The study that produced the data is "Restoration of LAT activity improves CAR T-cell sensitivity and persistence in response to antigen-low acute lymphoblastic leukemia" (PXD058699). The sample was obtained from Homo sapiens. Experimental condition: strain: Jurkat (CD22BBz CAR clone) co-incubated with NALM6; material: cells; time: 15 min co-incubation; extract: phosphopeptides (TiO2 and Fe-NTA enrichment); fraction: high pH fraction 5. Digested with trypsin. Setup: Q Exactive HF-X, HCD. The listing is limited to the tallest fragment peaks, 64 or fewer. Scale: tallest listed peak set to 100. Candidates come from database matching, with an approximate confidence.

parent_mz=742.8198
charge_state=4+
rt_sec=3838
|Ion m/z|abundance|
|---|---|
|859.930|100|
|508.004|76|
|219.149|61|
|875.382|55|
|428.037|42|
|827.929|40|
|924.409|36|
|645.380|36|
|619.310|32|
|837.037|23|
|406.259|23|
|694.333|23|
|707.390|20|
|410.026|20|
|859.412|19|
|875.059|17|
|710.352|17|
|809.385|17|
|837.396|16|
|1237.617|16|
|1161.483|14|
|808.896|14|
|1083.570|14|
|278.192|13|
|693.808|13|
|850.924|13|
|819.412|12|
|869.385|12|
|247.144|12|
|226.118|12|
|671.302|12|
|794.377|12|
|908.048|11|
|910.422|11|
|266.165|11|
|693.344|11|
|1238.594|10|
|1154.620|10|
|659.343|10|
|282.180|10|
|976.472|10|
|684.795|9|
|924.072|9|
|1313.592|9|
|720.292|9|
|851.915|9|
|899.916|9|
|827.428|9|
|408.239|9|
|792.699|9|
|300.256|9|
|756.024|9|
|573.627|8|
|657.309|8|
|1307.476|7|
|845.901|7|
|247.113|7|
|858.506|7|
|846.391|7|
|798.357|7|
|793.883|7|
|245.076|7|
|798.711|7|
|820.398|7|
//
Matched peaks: 219.149 [a2+], 247.144 [b2+], 266.165 [y2+], 408.239 [y4+], 659.343 [y12++], 694.333 [y18+++], 707.390 [y7+], 837.396 [y15-NH3++], 845.901 [y15++], 908.048 [y23+++], 910.422 [y16++], 976.472 [y17++], 1083.570 [y10+], 1154.620 [y11+]
Rank 1: VFDDES[Phospho]DEK[Label:2H(4)]EDEEYADEK[Label:2H(4)]GLEAADK[Label:2H(4)] - 0.90
Mods: phosphorylation on S6, a SILAC label on K9, a SILAC label on K18 and a SILAC label on K25
Explained intensity: 20%
Species: Homo sapiens
Order not shown by the fragments: V1-F2, D3-D7, D11-E13, D16-K18, G19-E21, D24-K25